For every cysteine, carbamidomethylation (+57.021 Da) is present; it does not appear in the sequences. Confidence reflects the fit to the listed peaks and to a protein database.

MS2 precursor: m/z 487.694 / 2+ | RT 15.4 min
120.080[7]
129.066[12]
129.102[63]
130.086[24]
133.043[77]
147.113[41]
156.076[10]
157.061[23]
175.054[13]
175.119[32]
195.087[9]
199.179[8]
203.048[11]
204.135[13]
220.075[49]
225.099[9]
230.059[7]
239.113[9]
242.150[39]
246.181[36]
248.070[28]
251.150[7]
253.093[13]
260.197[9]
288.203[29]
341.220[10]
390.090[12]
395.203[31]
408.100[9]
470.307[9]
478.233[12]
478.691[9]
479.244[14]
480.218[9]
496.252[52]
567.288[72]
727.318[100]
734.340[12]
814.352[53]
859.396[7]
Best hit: CSCATGYR (confidence 99%)
Molecular formula: C37H59N13O14S2
Monoisotopic mass: 973.3746 Da
Backbone bonds with an ion: 6 of 7
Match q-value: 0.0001
Source protein: Coagulation factor IX (f9a, A0A8P4GQN2)
Residues: 162-169
Organism: Dicentrarchus labrax
Precursor neutral mass: 973.373 Da
Peak annotations: y6 = 727.318, a1 = 133.043, y5 = 567.288, y7 = 814.352, y4 = 496.252, a2 = 220.075, y1 = 175.119, y3 = 395.203, b2 = 248.070, b3-H2O = 390.090, b3 = 408.100, parent-H2O++ = 478.691, b2-H2O = 230.059

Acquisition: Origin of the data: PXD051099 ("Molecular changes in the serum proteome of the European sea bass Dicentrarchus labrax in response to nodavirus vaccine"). Organism: Dicentrarchus labrax. The sample: material: blood serum. The peptides result from digestion with trypsin. Run on Orbitrap Exploris 480.